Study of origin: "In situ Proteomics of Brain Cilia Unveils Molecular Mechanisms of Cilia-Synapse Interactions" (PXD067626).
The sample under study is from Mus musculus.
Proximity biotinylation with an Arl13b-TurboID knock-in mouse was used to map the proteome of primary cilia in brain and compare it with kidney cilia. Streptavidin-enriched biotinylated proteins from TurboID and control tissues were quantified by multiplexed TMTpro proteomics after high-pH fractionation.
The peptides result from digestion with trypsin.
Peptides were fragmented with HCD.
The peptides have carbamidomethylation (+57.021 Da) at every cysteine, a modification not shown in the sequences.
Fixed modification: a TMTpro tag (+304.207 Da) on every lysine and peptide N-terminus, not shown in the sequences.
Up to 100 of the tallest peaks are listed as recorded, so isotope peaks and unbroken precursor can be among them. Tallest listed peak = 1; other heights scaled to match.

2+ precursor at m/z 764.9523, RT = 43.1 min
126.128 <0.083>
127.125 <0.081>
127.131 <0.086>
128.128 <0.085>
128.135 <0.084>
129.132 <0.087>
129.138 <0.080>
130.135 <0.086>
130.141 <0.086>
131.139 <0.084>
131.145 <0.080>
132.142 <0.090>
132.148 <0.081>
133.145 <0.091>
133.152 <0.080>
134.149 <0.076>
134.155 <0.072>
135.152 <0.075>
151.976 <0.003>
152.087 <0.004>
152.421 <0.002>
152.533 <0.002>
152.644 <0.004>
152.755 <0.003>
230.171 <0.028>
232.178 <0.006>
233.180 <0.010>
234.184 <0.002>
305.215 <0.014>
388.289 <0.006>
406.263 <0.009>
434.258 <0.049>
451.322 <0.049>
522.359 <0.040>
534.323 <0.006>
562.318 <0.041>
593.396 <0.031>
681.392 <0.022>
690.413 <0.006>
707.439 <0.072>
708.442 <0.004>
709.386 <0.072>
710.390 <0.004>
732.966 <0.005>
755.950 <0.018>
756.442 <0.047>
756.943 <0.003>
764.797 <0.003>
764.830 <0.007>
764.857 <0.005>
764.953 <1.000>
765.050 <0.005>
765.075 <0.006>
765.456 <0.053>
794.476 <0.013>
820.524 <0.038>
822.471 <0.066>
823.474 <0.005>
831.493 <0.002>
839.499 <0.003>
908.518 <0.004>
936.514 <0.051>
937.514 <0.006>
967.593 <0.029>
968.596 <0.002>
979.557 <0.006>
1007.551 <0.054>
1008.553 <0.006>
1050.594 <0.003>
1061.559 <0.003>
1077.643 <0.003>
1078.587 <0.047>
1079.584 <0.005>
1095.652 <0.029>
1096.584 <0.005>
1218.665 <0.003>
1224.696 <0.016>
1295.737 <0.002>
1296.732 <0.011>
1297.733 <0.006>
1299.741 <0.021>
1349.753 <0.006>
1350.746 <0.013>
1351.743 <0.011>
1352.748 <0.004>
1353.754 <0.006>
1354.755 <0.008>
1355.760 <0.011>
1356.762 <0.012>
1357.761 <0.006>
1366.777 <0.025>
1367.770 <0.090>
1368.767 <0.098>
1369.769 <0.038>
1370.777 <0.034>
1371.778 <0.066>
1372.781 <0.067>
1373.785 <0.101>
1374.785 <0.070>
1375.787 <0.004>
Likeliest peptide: EQFINAAK [99%]
PTMs: only the fixed ones
Chemical formula: C57[13C]14H115N13[15N]4O19
Theoretical neutral mass: 1527.8906 Da
Error: -0.4 ppm
Intensity explained: 80%
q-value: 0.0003
Protein's organism: Sus scrofa
Neutral mass: 1527.890 Da
Order not shown by the fragments: none
Assigned peaks: prec^2+ 764.953 | reporter ion 133.145 | reporter ion 132.142 | reporter ion 129.132 | reporter ion 127.131 | reporter ion 130.135 | reporter ion 130.141 | reporter ion 128.128 | reporter ion 131.139 | reporter ion 128.135 | reporter ion 126.128 | reporter ion 127.125 | reporter ion 132.148 | reporter ion 133.152 | reporter ion 131.145 | reporter ion 129.138 | reporter ion 134.149 | reporter ion 135.152 | b3 709.386 | reporter ion 134.155 | y4 707.439 | b4 822.471 | b6 1007.551 | prec^2+ M+1 765.456 | b5 936.514 | b1 434.258 | y1 451.322 | b7 1078.587 | prec-NH3^2+ 756.442 | b2 562.318 | y2 522.359 | y5 820.524 | y3 593.396 | y7 1095.652 | y6 967.593 | a3 681.392 | prec-H2O^2+ 755.950 | cleaved tag 305.215 | a4 794.476 | a1 406.263 | a2 534.323 | b6 M+1 1008.553 | y4-NH3 690.413 | b5 M+1 937.514 | a6 979.557 | b7 M+1 1079.584 | b4 M+1 823.474 | a5 908.518 | b3 M+1 710.390 | y4 M+1 708.442 | b7-NH3 1061.559 | prec-NH3^2+ M+1 756.943 | a7 1050.594 | y6 M+1 968.596